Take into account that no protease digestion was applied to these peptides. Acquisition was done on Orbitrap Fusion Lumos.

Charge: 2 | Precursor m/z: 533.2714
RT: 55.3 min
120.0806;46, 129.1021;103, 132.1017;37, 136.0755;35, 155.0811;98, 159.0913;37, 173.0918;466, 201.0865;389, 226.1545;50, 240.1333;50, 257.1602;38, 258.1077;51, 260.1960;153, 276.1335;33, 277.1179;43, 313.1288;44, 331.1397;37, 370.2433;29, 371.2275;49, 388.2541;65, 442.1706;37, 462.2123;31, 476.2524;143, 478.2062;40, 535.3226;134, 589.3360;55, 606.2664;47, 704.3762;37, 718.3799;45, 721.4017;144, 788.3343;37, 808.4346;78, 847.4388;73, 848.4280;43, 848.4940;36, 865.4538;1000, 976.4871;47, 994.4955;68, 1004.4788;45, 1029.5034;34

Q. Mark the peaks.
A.
y1 132.10
y2 260.20
y3 388.25
y4 535.32
y5 721.40
y6 808.43
y7 865.45
y8 994.50
b2 201.09
b3 258.11
y3-H2O 370.24
y3-NH3 371.23
y5-NH3 704.38
y7-H2O 847.44
y7-NH3 848.43
y8-H2O 976.49
b7-H2O 788.33
a2 173.09
internal-QK 257.16
internal-FQ 276.13
internal-GSW-H2O 313.13
internal-GSW 331.14
internal-WFQ 462.21
internal-GSWF 478.21
imm. F 120.08
imm. W 159.09

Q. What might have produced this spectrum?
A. AEGSWFQKI
Confidence: 99%

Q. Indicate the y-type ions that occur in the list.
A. y1, y2, y3, y4, y5, y6, y7 and y8.